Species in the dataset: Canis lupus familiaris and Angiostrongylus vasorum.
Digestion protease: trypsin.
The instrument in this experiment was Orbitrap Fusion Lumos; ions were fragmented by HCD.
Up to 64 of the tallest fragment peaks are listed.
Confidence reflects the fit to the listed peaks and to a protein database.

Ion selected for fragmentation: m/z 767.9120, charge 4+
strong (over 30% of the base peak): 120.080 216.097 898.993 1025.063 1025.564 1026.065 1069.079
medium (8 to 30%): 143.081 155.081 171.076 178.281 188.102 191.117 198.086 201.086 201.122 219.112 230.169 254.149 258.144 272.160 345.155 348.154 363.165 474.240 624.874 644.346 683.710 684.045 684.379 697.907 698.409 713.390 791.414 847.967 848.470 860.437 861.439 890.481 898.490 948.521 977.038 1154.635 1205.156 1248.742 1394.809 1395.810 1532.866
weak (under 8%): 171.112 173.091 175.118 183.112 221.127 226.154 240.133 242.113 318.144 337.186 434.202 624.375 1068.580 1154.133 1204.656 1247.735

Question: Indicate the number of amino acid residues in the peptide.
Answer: 26 amino acid residues.

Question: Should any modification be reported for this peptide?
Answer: Yes. Modification entry: a TMT 6/10/11-plex tag on K18.

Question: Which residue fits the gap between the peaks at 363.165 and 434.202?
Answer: The observed gap, 71.037, agrees with the residue mass of alanine (A), 71.037.

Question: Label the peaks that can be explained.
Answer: 120.080 is immonium F; 175.118 is y1; 188.102 is a2; 198.086 is b2-H2O; 216.097 is b2; 230.169 is intact tag; 240.133 is internal VTG-H2O; 242.113 is internal SPG; 254.149 is internal PGV; 258.144 is internal VTG; 272.160 is internal TGL; 345.155 is b3-H2O; 348.154 is internal FAE; 363.165 is b3; 434.202 is b4; 474.240 is y4; 624.375 is y9²⁺; 644.346 is y6; 683.710 is y16³⁺; 684.045 is y16³⁺+i; 684.379 is y16³⁺+2i; 697.907 is y10²⁺; 791.414 is y7; 847.967 is y12²⁺; 890.481 is y8; 898.490 is y13²⁺; 1025.063 is y16²⁺; 1025.564 is y16²⁺+i; 1026.065 is y16²⁺+2i; 1068.580 is y17²⁺; 1247.735 is y9; 1248.742 is y9+i; 1394.809 is y10; 1395.810 is y10+i

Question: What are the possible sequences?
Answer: NTFAEVTGLSPGVTYHFK(tmt)VFAVNQGR
Chance of being right: 0.99

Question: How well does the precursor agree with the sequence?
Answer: With a calculated m/z of 767.9093, the error comes to +3.5 ppm.

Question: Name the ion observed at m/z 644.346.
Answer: The annotation at m/z 644.346 is y6, which stands for the last 6 residues (AVNQGR), charge 1+.

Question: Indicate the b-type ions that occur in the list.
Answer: b2, b3 and b4.

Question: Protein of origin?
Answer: Fibronectin (FN1, Q28275, Canis lupus), residues 923 to 948 (other genes whose proteins hold it: 1).